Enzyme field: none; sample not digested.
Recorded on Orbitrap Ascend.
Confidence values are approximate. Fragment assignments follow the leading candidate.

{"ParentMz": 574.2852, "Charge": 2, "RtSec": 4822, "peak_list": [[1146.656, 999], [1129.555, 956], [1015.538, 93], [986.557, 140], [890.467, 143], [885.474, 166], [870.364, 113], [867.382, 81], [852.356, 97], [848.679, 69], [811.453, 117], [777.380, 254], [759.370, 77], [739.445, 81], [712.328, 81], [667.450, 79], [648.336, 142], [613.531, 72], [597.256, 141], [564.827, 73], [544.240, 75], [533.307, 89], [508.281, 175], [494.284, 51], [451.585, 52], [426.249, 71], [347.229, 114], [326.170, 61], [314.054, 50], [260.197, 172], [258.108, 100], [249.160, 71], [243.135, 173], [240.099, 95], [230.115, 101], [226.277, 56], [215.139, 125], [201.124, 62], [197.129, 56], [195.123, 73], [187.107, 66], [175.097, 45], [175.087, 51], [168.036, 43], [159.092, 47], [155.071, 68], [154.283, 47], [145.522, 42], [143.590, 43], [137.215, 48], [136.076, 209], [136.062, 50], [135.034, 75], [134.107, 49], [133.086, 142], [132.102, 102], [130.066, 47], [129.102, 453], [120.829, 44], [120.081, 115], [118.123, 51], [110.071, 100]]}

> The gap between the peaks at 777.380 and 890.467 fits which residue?
They sit 113.087 apart, and that matches leucine or isoleucine (L/I) (residue mass 113.084).

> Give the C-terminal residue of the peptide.
Leucine or isoleucine, L/I.

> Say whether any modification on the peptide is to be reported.
No, nothing to report.

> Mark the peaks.
132.102 (y1 +L), 260.197 (y2 +K), 347.229 (y3 +S), 533.307 (y4 +W), 648.336 (y5 +D), 777.380 (y6 +E), 890.467 (y7 +I), 258.108 (b2 +QE), 759.370 (y6-H2O), 240.099 (b2-H2O), 597.256 (b5-H2O), 870.364 (b7-H2O), 230.115 (a2), 544.240 (int(IEDW)), 159.092 (Imm-W)

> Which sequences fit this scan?
QEIEDWSKL [0.99]

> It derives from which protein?
Transport and Golgi organization protein 1 homolog (MIA3, Q5JRA6), residues 1365 to 1373.

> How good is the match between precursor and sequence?
The deviation from the calculated m/z of 574.2851 is +0.1 ppm.